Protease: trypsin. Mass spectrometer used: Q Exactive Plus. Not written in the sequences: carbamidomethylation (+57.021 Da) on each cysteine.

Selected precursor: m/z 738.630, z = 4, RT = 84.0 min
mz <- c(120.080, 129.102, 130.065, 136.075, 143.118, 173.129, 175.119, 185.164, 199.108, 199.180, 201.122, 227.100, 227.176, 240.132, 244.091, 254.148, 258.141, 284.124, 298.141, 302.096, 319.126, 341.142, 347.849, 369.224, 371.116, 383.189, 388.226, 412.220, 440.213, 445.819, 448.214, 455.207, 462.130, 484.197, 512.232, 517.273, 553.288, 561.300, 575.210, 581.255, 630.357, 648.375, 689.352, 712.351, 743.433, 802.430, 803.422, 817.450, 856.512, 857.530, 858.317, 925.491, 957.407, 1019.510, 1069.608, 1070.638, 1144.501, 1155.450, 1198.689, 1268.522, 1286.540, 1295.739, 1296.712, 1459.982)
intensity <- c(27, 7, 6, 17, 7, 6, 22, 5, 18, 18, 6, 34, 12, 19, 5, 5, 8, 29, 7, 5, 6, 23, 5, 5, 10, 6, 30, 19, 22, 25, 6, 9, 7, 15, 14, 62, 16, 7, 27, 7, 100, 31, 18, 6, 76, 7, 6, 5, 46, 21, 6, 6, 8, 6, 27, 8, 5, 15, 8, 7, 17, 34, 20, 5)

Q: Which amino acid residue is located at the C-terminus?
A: Arginine, R.

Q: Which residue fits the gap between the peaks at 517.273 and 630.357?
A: They sit 113.084 apart, and that matches leucine or isoleucine (L/I) (residue mass 113.084).

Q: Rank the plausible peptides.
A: ADDCIGPEVESLVASLPEGGVLLLENVR [99%]

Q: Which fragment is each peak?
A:
- internal SL-CO, 173.129
- y1, 175.119
- internal PE-CO, 199.108
- internal LL-CO, 199.180
- internal SL, 201.122
- internal PE, 227.100
- internal LL, 227.176
- internal EN, 244.091
- internal GPE, 284.124
- b3, 302.096
- y3, 388.226
- internal PEGGV, 440.213
- b4, 462.130
- y4, 517.273
- b5, 575.210
- y5, 630.357
- y12++, 648.375
- y6, 743.433
- y7, 856.512
- b8, 858.317
- b9, 957.407
- b11-H2O, 1155.450
- y11, 1198.689
- b12-H2O, 1268.522
- b12, 1286.540
- y12, 1295.739

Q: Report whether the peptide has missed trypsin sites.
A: None.

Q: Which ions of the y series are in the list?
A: y1, y3, y4, y5, y6, y7, y11 and y12.

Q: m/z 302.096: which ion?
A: m/z 302.096 = b3; the first 3 residues (ADD), charge 1+.

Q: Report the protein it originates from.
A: Phosphoglycerate kinase 1, chloroplastic (PGK1, Q9LD57), residues 170 to 197.